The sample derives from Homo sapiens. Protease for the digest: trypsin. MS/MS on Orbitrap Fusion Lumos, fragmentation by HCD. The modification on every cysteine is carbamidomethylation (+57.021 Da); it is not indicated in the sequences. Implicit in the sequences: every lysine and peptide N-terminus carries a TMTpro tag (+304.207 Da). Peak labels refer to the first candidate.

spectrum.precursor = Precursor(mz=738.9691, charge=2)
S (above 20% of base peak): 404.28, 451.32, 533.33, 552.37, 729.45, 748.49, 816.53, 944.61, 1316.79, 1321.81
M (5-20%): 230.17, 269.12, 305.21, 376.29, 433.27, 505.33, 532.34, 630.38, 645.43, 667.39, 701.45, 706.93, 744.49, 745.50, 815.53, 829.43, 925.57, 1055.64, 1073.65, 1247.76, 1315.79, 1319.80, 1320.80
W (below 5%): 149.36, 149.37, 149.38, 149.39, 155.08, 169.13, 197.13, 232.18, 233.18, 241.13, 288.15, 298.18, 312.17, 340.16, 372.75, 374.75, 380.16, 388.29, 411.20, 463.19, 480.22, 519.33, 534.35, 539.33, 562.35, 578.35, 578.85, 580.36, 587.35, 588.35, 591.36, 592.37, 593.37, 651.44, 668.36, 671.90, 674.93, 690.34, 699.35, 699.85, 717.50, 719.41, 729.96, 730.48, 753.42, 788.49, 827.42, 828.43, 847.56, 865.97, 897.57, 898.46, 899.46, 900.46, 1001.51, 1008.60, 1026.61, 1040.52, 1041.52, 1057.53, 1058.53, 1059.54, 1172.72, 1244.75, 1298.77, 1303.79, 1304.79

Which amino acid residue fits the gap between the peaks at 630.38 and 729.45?
They sit 99.07 apart, and that matches valine (V) (residue mass 99.07).

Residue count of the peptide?
8 residues.

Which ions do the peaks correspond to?
169.13 is int PV-CO, 197.13 is int PV, 298.18 is int PVT, 305.21 is intact tag, 374.75 is y4 2+, 376.29 is a1, 404.28 is b1, 451.32 is y1, 505.33 is a2, 533.33 is b2, 552.37 is y2, 630.38 is b3, 651.44 is y3, 701.45 is a4, 729.45 is b4, 729.96 is p-H2O 2+, 730.48 is y4-H2O, 748.49 is y4, 847.56 is y5, 897.57 is a6, 925.57 is b6, 944.61 is y6, 1008.60 is b7-H2O, 1026.61 is b7, 1055.64 is y7-H2O, 1073.65 is y7

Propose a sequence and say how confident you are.
VEPVPVTK
Probability correct: 99%
Looks chimeric with: QVLVAPGNAGTACSEK (3+), giving 532.34 is b2, 580.36 is y2, 645.43 is b3, 667.39 is y3, 744.49 is b4, 815.53 is b5, 827.42 is y4, 898.46 is y5